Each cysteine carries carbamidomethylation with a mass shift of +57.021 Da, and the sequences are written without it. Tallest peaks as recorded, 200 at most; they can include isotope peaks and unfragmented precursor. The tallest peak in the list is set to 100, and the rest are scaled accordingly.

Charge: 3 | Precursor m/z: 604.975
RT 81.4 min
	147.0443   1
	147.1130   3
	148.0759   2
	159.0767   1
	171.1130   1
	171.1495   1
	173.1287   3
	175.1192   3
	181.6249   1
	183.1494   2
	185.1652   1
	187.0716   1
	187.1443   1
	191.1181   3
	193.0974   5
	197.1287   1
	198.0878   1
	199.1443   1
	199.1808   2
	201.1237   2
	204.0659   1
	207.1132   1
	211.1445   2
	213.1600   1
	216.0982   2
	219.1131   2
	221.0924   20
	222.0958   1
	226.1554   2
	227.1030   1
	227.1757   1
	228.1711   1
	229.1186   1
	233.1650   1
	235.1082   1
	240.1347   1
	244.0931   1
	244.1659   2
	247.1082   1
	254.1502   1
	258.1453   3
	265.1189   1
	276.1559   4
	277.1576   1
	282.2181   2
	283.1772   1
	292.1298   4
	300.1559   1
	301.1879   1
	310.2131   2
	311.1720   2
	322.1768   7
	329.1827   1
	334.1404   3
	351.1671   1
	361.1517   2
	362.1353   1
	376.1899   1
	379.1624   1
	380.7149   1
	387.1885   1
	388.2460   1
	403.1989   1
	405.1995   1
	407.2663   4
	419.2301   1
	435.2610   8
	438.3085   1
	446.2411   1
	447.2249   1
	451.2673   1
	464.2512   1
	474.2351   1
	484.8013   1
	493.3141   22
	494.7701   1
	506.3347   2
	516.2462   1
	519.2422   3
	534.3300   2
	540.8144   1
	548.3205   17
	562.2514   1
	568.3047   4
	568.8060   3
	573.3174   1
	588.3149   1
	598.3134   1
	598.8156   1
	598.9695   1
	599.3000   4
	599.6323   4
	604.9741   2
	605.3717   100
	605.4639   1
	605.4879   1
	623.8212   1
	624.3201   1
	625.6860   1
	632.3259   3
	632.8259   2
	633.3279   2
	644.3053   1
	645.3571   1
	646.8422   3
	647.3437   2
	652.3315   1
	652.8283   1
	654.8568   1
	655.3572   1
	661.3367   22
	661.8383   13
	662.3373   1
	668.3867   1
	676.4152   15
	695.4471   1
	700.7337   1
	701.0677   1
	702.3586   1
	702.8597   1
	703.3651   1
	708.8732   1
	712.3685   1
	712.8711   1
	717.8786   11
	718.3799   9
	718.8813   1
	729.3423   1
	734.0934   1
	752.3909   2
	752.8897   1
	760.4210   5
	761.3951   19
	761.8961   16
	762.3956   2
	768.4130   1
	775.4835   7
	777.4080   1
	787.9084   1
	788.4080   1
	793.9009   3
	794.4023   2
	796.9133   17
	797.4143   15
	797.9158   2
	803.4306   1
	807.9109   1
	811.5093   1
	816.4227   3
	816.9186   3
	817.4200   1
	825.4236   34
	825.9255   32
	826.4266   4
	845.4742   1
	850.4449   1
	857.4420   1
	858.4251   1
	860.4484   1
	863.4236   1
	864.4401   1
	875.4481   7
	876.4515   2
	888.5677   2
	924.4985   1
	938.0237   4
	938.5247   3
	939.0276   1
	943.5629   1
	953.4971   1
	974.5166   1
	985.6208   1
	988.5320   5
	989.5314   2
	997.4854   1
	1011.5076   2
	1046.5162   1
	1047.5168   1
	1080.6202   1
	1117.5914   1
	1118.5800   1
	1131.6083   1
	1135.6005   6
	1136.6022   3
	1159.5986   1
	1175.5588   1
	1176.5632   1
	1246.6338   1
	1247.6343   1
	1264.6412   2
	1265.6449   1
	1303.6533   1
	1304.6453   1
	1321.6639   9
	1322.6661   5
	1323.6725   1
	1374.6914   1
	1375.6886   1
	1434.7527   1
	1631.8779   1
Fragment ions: y1 = 147.1130, y2 = 276.1559, y3 = 405.1995, y4 = 519.2422, y5 = 632.3259, y6 = 760.4210, y6^2+ = 380.7149, y7 = 875.4481, y8 = 988.5320, y8^2+ = 494.7701, y9 = 1135.6005, y9^2+ = 568.3047, y10 = 1264.6412, y11 = 1321.6639, y11^2+ = 661.3367, y12 = 1434.7527, y12^2+ = 717.8786, y13^2+ = 761.3951, y14^2+ = 796.9133, y15^2+ = 825.4236, b2 = 221.0924, b3 = 292.1298, b4 = 379.1624, y2-18 = 258.1453, y3-18 = 387.1885, y7-18 = 857.4420, y7-17 = 858.4251, y9-18 = 1117.5914, y9-17 = 1118.5800, y10-18 = 1246.6338, y10-18^2+ = 623.8212, y11-18 = 1303.6533, y11-17 = 1304.6453, y11-18^2+ = 652.3315, y12-18^2+ = 708.8732, y13-18^2+ = 752.3909, y14-18^2+ = 787.9084, y15-18^2+ = 816.4227, y15-17^2+ = 816.9186, b4-18 = 361.1517, b5-18 = 474.2351, a2 = 193.0974, a4 = 351.1671, prec-18^3+ = 598.9695, prec-17^3+ = 599.3000, prec^3+ = 604.9741, int. AS = 159.0767, int. IG = 171.1130, int. SI-28 = 173.1287, int. GE = 187.0716, int. GAS-18 = 198.0878, int. SI = 201.1237, int. GAS = 216.0982, int. LD = 229.1186, int. NE = 244.0931, int. IGE = 300.1559, int. GASI = 329.1827, int. GEF = 334.1404, int. FLD = 376.1899, int. IGEF = 447.2249, b2 13C = 222.0958, y2 13C = 277.1576, y9^2+ 13C = 568.8060, prec-17^3+ 13C = 599.6323, y10-18^2+ 13C = 624.3201, y5 13C = 633.3279, y11-18^2+ 13C = 652.8283, y11^2+ 13C = 661.8383, y11^2+ 13C2 = 662.3373, y12^2+ 13C = 718.3799, y12^2+ 13C2 = 718.8813, y13-18^2+ 13C = 752.8897, y13^2+ 13C = 761.8961, y13^2+ 13C2 = 762.3956, y14-18^2+ 13C = 788.4080, y14^2+ 13C = 797.4143, y14^2+ 13C2 = 797.9158, y15-17^2+ 13C = 817.4200, y15^2+ 13C = 825.9255, y15^2+ 13C2 = 826.4266, y7 13C = 876.4515, y8 13C = 989.5314, y9 13C = 1136.6022, y10-18 13C = 1247.6343, y10 13C = 1265.6449, y11 13C = 1322.6661, y11 13C2 = 1323.6725
Likeliest peptide: YGASIGEFLDKLNEEK - firm, 99%
Mods: none; Elemental formula: C81H125N19O28; Calculated mass: 1811.8941 Da; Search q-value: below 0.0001; Observed mass: 1811.903 Da; Residues whose order the peaks leave open: none

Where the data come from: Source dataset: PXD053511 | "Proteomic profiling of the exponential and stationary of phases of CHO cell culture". Species: Cricetulus griseus. Conditions of this sample: strain: CHO-K1GS (non-antibody producing); material: cell pellet; medium: CD FortiCHO with 4 mM L-glutamine; treatment: cycloheximide before harvest; dose: 100 µg/ml for 5 min; time: 96 h (exponential phase). Enzyme used for proteolysis: trypsin. Recorded with HCD fragmentation (instrument: Orbitrap Eclipse).